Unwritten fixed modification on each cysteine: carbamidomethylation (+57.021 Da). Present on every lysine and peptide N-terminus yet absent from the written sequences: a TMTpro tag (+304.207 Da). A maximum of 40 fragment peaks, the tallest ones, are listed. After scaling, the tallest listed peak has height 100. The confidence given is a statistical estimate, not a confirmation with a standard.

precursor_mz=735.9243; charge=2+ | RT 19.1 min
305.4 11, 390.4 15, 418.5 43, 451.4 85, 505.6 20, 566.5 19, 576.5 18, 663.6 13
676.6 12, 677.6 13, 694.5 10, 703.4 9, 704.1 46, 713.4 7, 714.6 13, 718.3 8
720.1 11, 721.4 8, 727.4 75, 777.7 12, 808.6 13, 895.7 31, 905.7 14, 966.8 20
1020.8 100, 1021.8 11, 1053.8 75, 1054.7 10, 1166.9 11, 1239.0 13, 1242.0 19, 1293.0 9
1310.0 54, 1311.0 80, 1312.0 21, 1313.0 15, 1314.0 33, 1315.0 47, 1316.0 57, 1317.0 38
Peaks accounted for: y1 = 451.4; y2 = 566.5; y3 = 694.5; y4 = 808.6; y5 = 895.7; y6 = 966.8; y7 = 1053.8; b1 = 418.5; b2 = 505.6; b3 = 576.5; b4 = 663.6; b5 = 777.7; b6 = 905.7; b7 = 1020.8; y3-H2O = 676.6; y3-NH3 = 677.6; a1 = 390.4; prec-H2O(2+) = 727.4; b7 isotope = 1021.8; y7 isotope = 1054.7
Match: LSASNQDK, 99%
Modified residues: only the fixed ones; Monoisotopic mass: 1469.8335 Da; Error: +0.4 ppm; Share of listed intensity explained: 54%; Bonds covered: 7 of 7; Protein's organism: Homo sapiens; Measured neutral mass: 1469.834 Da

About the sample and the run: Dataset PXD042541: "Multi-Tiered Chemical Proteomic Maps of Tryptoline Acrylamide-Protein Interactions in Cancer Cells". Sample organism: Homo sapiens. The enzyme used for digestion was trypsin. Acquired with CID fragmentation. Fragment m/z values are accurate only to about 0.5.